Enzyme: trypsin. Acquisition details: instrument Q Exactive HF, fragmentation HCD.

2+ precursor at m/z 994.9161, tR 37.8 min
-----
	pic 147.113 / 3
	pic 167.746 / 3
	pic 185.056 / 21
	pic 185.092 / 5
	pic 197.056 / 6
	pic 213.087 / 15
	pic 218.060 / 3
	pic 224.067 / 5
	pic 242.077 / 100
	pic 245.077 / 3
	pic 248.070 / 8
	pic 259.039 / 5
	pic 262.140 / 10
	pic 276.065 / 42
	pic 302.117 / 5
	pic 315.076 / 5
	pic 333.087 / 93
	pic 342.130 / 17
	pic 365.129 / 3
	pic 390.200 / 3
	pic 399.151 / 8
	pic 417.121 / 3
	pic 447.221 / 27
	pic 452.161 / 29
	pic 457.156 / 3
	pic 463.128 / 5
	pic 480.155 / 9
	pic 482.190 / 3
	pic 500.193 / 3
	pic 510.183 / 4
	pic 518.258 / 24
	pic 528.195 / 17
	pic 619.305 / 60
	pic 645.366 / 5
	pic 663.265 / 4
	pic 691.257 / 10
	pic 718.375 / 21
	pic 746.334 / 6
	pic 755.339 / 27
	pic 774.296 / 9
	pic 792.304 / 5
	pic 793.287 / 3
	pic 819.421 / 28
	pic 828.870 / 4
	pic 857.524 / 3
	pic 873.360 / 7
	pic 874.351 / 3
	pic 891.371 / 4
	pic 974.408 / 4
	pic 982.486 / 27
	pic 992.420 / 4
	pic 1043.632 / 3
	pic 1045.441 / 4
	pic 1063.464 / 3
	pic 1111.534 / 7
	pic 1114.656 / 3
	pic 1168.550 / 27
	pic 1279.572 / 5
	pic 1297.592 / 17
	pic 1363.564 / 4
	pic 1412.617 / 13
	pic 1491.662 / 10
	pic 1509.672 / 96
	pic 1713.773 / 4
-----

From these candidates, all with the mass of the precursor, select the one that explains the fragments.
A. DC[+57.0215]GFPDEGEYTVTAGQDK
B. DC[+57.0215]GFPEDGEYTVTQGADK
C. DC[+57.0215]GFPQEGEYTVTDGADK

Select A (DC[+57.0215]GFPDEGEYTVTAGQDK).

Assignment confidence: secure
Matched peaks: y(14) (1509.672) | b(3) (333.087) | y(6) (619.305) | b(2) (276.065) | a(4) (452.161) | y(8) (819.421) | y(9) (982.486) | y(11) (1168.550) | y(14) 2+ (755.339) | y(4) (447.221) | y(5) (518.258) | y(7) (718.375) | int(PDEGE) (528.195) | int(PDE) (342.130) | y(12) (1297.592) | int(PD) (213.087) | y(13) (1412.617) | y(2) (262.140) | int(PDEGEY) (691.257) | y(14)-H2O (1491.662) | b(4) (480.155) | int(PDEG) (399.151) | a(2) (248.070) | y(10) (1111.534) | y(14)-H2O 2+ (746.334) | y(12)-H2O (1279.572) | int(PD-CO) (185.092) | b(3)-H2O (315.076) | y(15) 2+ (828.870) | y(16) (1713.773) | int(C[+57.0215]GF) (365.129) | y(1) (147.113) | int(C[+57.0215]G) (218.060) | y(3) (390.200) | int(DE) (245.077)